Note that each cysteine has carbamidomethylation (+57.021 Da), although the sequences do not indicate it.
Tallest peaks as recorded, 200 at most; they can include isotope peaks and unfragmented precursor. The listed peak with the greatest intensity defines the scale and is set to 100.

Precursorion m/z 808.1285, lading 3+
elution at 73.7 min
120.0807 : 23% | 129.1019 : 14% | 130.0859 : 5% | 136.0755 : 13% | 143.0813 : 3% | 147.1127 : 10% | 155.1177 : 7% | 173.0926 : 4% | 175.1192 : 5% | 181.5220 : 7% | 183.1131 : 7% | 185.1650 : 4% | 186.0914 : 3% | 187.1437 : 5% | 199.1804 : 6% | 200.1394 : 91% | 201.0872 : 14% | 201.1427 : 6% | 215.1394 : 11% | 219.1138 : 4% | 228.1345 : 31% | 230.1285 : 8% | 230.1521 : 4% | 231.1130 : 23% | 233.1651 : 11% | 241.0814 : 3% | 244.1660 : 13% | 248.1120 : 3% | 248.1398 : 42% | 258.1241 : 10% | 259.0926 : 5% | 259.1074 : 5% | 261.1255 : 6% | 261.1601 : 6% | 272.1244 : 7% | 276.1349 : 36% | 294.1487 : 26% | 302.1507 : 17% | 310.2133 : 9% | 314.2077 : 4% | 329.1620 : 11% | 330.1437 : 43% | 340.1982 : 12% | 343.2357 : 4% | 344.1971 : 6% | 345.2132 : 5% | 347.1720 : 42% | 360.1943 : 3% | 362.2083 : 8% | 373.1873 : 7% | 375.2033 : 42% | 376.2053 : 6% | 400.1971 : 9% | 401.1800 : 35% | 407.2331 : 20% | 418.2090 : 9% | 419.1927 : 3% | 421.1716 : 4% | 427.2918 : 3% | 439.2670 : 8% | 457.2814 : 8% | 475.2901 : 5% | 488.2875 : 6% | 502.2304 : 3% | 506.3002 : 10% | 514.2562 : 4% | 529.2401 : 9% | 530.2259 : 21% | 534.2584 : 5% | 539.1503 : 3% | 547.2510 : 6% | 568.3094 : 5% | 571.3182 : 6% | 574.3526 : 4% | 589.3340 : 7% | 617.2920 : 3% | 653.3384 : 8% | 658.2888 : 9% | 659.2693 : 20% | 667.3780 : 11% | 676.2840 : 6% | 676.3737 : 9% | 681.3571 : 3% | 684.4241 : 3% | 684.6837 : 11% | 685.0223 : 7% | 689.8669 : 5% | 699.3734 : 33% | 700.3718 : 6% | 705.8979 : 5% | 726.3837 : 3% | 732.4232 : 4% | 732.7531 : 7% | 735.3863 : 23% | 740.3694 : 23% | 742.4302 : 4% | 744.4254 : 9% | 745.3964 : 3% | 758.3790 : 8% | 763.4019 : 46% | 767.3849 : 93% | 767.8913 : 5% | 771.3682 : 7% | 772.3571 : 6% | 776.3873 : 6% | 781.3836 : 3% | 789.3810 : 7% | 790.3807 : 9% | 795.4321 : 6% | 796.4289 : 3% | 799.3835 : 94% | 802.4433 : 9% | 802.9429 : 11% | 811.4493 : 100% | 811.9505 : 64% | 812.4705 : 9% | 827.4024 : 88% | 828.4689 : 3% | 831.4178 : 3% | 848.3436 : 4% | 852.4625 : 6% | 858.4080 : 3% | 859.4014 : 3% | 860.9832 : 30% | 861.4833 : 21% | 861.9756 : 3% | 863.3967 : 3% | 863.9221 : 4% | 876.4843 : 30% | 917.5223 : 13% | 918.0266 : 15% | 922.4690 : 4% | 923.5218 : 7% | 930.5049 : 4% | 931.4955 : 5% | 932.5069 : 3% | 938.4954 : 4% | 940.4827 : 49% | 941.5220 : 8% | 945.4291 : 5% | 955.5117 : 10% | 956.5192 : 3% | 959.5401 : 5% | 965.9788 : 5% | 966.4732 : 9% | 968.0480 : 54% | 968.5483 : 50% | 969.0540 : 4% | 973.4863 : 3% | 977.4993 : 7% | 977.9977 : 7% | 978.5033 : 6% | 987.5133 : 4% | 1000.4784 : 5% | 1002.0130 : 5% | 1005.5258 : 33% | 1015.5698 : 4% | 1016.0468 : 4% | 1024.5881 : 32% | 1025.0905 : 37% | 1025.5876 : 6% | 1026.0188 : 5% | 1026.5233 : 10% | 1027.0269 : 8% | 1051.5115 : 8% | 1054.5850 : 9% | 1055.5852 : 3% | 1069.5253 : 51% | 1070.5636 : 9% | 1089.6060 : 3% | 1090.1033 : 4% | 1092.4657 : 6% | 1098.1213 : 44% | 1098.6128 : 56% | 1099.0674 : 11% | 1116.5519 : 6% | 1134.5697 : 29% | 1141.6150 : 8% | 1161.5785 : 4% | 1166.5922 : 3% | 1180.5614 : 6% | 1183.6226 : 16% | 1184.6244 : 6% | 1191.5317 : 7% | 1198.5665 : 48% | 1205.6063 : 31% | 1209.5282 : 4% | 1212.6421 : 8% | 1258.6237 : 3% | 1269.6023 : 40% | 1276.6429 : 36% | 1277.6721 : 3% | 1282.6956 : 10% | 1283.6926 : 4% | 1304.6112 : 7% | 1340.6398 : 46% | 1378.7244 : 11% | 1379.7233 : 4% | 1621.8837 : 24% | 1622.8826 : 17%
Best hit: NIFITLVPNKVEVQKPQETPK, probability 99%
Error: +0.2 ppm | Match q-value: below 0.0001 | Taxon: Pisum sativum | Order taken from the database: N1-I2, P8-N9, Q14-K15, P16-E18
Matched peaks: 147.1127 is y1, 244.1660 is y2, 345.2132 is y3, 699.3734 is y6, 955.5117 is y8, 1054.5850 is y9, 1183.6226 is y10, 1282.6956 is y11, 705.8979 is y12²⁺, 1621.8837 is y14, 811.4493 is y14²⁺, 860.9832 is y15²⁺, 917.5223 is y16²⁺, 968.0480 is y17²⁺, 1024.5881 is y18²⁺, 1098.1213 is y19²⁺, 732.4232 is y19³⁺, 228.1345 is b2, 375.2033 is b3, 488.2875 is b4, 589.3340 is b5, 129.1019 is y1-H2O, 130.0859 is y1-NH3, 681.3571 is y6-H2O, 938.4954 is y8-NH3, 1166.5922 is y10-NH3, 802.9429 is y14-NH3²⁺, 852.4625 is y15-NH3²⁺, 959.5401 is y17-NH3²⁺, 1015.5698 is y18-H2O²⁺, 1089.6060 is y19-NH3²⁺, 571.3182 is b5-H2O, 676.3737 is b12-NH3²⁺, 200.1394 is a2, 802.4433 is precursor-NH3³⁺, 310.2133 is int(LVP), 314.2077 is int(TLV), 340.1982 is int(PNK), 344.1971 is int(FIT-H2O), 362.2083 is int(FIT), 427.2918 is int(ITLV), 439.2670 is int(VPNK), 475.2901 is int(IFIT), 568.3094 is int(PNKVE), 667.3780 is int(PNKVEV), 120.0807 is F immonium, 201.1427 is a2 iso1, 376.2053 is b3 iso1, 700.3718 is y6 iso1, 732.7531 is y19³⁺ iso1, 811.9505 is y14²⁺ iso1, 861.4833 is y15²⁺ iso1, 918.0266 is y16²⁺ iso1, 956.5192 is y8 iso1, 968.5483 is y17²⁺ iso1, 969.0540 is y17²⁺ iso2, 1025.0905 is y18²⁺ iso1, 1025.5876 is y18²⁺ iso2, 1055.5852 is y9 iso1, 1090.1033 is y19-NH3²⁺ iso1, 1184.6244 is y10 iso1, 1283.6926 is y11 iso1, 1622.8826 is y14 iso1
Looks chimeric with: QFAAEEISSM(ox)VLM(ox)K/2 at m/z 808.39, with 276.1349 is b2, 294.1487 is y2, 347.1720 is b3, 407.2331 is y3, 418.2090 is b4, 506.3002 is y4, 547.2510 is b5, 653.3384 is y5, 740.3694 is y6, 789.3810 is b7, 827.4024 is y7, 940.4827 is y8, 1069.5253 is y9, 1198.5665 is y10, 1269.6023 is y11, 1340.6398 is y12

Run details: The material is from Lathyrus oleraceus. Experimental condition: material: chloroplast membrane fraction; extract: sucrose gradient membrane fraction, in-gel tryptic digest. The peptides come from proteins digested with trypsin. Instrument used: Orbitrap Eclipse.